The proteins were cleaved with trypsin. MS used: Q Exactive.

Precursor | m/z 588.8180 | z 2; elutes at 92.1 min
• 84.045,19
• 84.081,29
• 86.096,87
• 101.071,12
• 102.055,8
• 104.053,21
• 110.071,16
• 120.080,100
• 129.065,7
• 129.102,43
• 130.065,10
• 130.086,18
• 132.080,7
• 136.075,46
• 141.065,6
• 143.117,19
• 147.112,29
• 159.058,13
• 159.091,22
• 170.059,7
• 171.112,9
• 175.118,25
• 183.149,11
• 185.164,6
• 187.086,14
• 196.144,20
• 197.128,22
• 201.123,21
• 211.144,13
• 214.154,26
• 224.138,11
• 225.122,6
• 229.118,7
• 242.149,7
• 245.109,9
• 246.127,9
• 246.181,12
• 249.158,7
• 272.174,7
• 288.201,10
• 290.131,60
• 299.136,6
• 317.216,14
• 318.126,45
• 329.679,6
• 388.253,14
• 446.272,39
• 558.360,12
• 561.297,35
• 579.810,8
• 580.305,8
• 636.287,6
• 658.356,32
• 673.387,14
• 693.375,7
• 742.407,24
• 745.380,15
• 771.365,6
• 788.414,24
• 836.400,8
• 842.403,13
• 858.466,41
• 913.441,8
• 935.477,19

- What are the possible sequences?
  QLFDDGLAAVK (very strong, 99%)

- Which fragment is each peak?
  m/z 84.045: Q-NH3 immonium
m/z 84.081: K-NH3 immonium
m/z 86.096: L/I immonium
m/z 101.071: a1
m/z 120.080: F immonium
m/z 129.102: y1-H2O
m/z 130.086: y1-NH3
m/z 147.112: y1
m/z 214.154: a2
m/z 224.138: b2-H2O
m/z 225.122: b2-NH3
m/z 242.149: b2
m/z 246.181: y2
m/z 317.216: y3
m/z 388.253: y4
m/z 558.360: y6
m/z 579.810: parent-H2O^2
m/z 580.305: parent-NH3^2
m/z 673.387: y7
m/z 771.365: b7-H2O
m/z 788.414: y8
m/z 842.403: b8-H2O
m/z 913.441: b9-H2O
m/z 935.477: y9

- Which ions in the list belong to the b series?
  b2.